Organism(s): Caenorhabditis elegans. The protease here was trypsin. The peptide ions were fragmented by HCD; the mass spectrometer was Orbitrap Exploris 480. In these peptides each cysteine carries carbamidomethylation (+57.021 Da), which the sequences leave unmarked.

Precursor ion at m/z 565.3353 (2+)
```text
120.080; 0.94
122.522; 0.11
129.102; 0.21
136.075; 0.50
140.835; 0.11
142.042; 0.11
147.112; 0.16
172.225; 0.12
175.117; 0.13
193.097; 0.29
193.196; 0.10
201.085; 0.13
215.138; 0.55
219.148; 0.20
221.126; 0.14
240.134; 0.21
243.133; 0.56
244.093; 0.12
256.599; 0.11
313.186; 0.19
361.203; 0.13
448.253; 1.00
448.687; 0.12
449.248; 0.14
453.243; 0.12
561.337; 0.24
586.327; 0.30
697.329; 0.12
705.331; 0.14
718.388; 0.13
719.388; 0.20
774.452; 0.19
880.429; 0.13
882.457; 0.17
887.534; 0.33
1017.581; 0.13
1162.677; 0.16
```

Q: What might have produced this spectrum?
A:
- IELNVIPFGK 99%

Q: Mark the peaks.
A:
| m/z | ion |
|---|---|
| 147.112 | y1 |
| 448.253 | y4 |
| 561.337 | y5 |
| 774.452 | y7 |
| 887.534 | y8 |
| 243.133 | b2 |
| 129.102 | y1-H2O |
| 215.138 | a2 |
| 120.080 | F immonium |